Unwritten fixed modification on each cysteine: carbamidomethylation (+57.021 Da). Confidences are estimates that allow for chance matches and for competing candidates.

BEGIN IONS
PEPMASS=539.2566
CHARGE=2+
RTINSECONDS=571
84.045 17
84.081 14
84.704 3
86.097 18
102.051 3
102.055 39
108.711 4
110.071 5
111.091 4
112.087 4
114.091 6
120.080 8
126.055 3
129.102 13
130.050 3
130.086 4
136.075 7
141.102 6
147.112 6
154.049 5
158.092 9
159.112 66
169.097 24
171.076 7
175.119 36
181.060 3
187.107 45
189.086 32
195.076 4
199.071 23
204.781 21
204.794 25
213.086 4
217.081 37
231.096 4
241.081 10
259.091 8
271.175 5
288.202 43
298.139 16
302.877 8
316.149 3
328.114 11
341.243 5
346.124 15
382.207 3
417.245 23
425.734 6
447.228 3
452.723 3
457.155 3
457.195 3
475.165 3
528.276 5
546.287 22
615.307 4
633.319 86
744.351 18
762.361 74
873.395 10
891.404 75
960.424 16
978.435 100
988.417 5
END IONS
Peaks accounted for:
| m/z | ion |
|---|---|
| 175.119 | y1 +R |
| 288.202 | y2 +L |
| 417.245 | y3 +E |
| 546.287 | y4 +E |
| 633.319 | y5 +S |
| 762.361 | y6 +E |
| 891.404 | y7 +E |
| 978.435 | y8 +S |
| 187.107 | b2 +VS |
| 316.149 | b3 +E |
| 158.092 | y1-NH3 |
| 271.175 | y2-NH3 |
| 528.276 | y4-H2O |
| 615.307 | y5-H2O |
| 744.351 | y6-H2O |
| 873.395 | y7-H2O |
| 960.424 | y8-H2O |
| 169.097 | b2-H2O |
| 298.139 | b3-H2O |
| 159.112 | a2 |
| 189.086 | internal-SE-CO |
| 199.071 | internal-SE-H2O |
| 217.081 | internal-SE |
| 231.096 | internal-EE-CO |
| 241.081 | internal-EE-H2O |
| 259.091 | internal-EE |
| 328.114 | internal-SEE-H2O |
| 346.124 | internal-SEE |
| 475.165 | internal-EESE |
| 84.045 | E-H2O immonium |
| 86.097 | L/I immonium |
| 102.055 | E immonium |
| 112.087 | R-NH3 immonium |
Matches:
* VSEESEELR - confident, 99%
PTMs: none
Bonds covered: 8 of 8
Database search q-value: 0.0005
Protein: Titin (Ttn, A2ASS6)
Precursor neutral mass: 1076.499 Da
Order not fixed by the main ion series: none

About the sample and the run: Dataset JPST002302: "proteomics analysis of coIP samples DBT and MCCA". This sample is of Mus musculus origin. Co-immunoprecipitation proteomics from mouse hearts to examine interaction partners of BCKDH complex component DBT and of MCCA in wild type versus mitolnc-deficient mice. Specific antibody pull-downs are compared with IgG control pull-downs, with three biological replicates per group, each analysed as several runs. Sample conditions: genotype: wild type; treatment: IgG control pull-down. The protease used was trypsin. Instrument: Q Exactive, HCD.